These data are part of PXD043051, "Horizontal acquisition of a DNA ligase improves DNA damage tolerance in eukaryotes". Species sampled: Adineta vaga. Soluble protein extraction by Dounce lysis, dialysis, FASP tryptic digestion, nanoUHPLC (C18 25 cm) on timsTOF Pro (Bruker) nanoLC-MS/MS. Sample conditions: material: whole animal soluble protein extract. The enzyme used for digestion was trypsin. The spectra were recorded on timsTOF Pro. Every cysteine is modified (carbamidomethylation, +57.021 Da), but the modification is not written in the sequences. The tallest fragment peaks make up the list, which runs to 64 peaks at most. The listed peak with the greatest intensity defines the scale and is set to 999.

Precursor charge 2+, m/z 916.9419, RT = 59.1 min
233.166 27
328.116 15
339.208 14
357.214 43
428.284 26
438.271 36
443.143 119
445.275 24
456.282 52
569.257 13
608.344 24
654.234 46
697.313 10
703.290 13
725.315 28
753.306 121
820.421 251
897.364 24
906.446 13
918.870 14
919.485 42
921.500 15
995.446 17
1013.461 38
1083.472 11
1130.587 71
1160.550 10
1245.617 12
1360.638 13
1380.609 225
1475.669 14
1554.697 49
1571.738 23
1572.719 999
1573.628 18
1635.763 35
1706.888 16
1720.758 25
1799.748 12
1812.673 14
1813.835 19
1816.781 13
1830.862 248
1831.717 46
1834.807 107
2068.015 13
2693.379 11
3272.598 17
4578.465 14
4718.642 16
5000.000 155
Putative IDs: {"FIPDDDPNVPDYQLGK": 0.99}
Molecular formula: C83H121N19O28; Calculated monoisotopic mass: 1831.8628 Da; Cleavages seen: 9 of 15; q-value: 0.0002
Labelled peaks: a2 = 233.166, int PDD = 328.116, int PDDD = 443.143, y4 = 445.275, y5 = 608.344, int PDDDPN = 654.234, b6 = 703.290, y7 = 820.421, b8-NH3 = 897.364, y8 = 919.485, b9-H2O = 995.446, b9 = 1013.461, y10 = 1130.587, y11 = 1245.617, y12 = 1360.638, y13 = 1475.669, y14-H2O = 1554.697, y14 = 1572.719